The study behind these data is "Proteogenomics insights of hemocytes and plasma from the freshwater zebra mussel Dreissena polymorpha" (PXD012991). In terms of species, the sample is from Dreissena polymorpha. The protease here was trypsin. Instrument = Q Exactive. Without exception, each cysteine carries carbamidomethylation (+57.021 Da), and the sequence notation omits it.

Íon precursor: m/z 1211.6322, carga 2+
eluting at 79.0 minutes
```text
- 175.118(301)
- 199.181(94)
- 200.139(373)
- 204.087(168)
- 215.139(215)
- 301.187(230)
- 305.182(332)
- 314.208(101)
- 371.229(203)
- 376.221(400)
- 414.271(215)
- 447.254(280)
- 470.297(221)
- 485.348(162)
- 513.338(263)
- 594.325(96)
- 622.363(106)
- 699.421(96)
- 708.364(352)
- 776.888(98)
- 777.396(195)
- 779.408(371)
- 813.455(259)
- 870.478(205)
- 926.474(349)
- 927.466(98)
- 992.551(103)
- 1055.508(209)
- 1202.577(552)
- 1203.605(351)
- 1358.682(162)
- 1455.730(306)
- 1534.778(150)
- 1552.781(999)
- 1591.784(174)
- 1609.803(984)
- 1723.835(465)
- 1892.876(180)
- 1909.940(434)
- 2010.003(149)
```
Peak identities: 305.182: y3+ +GTK; 376.221: y4+ +A; 447.254: y5+ +A; 594.325: y6+ +F; 708.364: y7+ +N; 779.408: y8+ +A; 926.474: y9+ +F; 1055.508: y10+ +E; 1202.577: y11+ +F; 1358.682: y13+ +GV; 1455.730: y14+ +P; 1552.781: y15+ +P; 776.888: y15++; 1609.803: y16+ +G; 1723.835: y17+ +N; 1909.940: y18+ +W; 200.139: b2+ +AK; 301.187: b3+ +T; 414.271: b4+ +I; 513.338: b5+ +V; 699.421: b6+ +W; 813.455: b7+ +N; 870.478: b8+ +G; 1534.778: y15-H2O+; 1591.784: y16-H2O+; 1892.876: y18-NH3+; 485.348: a5+; 215.139: int TI; 314.208: int TIV
Sequence: AKTIVWNGPPGVFEFANFAAGTK
Confidence: secure, 99%
Modifications: none; Chemical formula: C115H168N28O30; Calculated monoisotopic mass: 2421.2481 Da; Precursor error: +0.7 ppm; Intensity explained: 82%; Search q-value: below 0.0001; Protein: Phosphoglycerate kinase (DPMN_103136, A0A9D4H9A4); Position in protein: 329-351; Precursor neutral mass: 2421.250 Da; Order not fixed by the main ion series: A1-K2, G11-V12, G21-K23